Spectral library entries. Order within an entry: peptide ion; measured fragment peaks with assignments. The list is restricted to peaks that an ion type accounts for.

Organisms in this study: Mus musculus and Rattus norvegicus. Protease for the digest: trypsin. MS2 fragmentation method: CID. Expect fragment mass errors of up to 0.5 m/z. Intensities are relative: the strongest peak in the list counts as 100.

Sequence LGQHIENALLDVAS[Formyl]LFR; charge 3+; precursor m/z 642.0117
977.66   10 b9+i
976.52   20 b9
949.60   6 y8+i
948.53   17 y8
875.72   10 b16²⁺
864.55   6 b8+i
863.43   17 b8
836.46   17 y7+i
835.45   51 y7
792.55   4 b7
721.45   5 y6+i
720.39   14 y6
688.06   27 b13²⁺
652.35   9 b12²⁺
621.35   11 y5
602.96   100 b11²⁺
594.01   8 b11-H2O²⁺
551.38   11 y4+i
550.30   35 y4
545.41   25 b10²⁺
488.79   30 b9²⁺
474.96   22 y8²⁺
435.35   6 y3
432.32   9 b8²⁺
322.17   7 y2
P(correct): 90%

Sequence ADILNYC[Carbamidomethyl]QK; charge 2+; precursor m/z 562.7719
938.49   7 y7
850.49   3 b7
833.39   2 b7-NH3
825.44   50 y6
808.36   7 y6-NH3
712.35   100 y5
695.22   9 y5-NH3
690.33   8 b6
673.28   7 b6-NH3
598.30   34 y4
528.42   3 b5+i
527.30   13 b5
510.27   11 b5-NH3
509.21   5 b5-H2O
469.77   27 y7²⁺
435.24   26 y3
418.20   7 y3-NH3
414.24   2 b4+i
413.25   14 b4
300.13   25 b3
275.15   2 y2
272.11   3 a3
P(correct): 99%